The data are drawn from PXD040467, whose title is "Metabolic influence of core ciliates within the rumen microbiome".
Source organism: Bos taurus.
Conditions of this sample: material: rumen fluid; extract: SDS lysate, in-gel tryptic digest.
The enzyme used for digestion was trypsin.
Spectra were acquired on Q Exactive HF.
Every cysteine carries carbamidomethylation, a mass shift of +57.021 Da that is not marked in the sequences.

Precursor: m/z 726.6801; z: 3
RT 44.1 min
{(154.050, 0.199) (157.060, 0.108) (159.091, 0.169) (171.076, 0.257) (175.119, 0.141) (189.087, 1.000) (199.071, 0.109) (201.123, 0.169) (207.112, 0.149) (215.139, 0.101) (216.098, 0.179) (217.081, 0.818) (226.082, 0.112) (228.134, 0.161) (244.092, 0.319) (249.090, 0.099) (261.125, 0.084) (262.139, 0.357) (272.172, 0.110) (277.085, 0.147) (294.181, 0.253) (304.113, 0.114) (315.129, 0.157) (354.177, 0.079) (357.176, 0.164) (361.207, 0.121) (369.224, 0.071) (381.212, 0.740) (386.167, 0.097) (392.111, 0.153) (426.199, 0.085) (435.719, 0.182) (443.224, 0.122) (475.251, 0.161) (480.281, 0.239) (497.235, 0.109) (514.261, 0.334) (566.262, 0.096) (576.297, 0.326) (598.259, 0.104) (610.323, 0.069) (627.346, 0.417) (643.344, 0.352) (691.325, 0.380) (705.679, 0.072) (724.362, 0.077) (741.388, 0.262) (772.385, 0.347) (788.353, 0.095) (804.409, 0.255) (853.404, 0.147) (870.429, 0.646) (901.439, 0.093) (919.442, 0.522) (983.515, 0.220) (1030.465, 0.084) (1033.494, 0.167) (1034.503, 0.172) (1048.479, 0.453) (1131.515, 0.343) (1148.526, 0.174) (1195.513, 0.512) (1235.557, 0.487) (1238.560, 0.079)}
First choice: KNEAAINEIM(ox)EDLDTNVDK - firm, 99%
Calculated monoisotopic mass: 2177.0158 Da
Matched intensity: 67%
Bond coverage: 14 of 18
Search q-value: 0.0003
Protein match: Protein S100-A9 (S100A9, P28783)
Position in protein: 54-72
Matched peaks: 189.087 (int DT-28), 199.071 (int DT-18), 216.098 (int TN), 217.081 (int DT), 226.082 (int NE-18), 228.134 (int IN), 244.092 (int NE), 249.090 (int M(ox)E-28), 261.125 (int IM(ox)), 262.139 (y2), 277.085 (int M(ox)E), 315.129 (int NEA), 354.177 (b3-18), 357.176 (int INE), 361.207 (y3), 386.167 (int NEAA), 392.111 (int M(ox)ED), 426.199 (b4-17), 435.719 (b8^2), 443.224 (b4), 475.251 (y4), 497.235 (b5-17), 514.261 (b5), 566.262 (y10-64^2), 576.297 (y5), 598.259 (y10^2), 610.323 (b6-17), 627.346 (b6), 691.325 (y6), 724.362 (b7-17), 741.388 (b7), 804.409 (y7), 853.404 (b8-17), 870.429 (b8), 919.442 (y8), 983.515 (b9), 1030.465 (y9-18), 1048.479 (y9), 1131.515 (y10-64), 1195.513 (y10)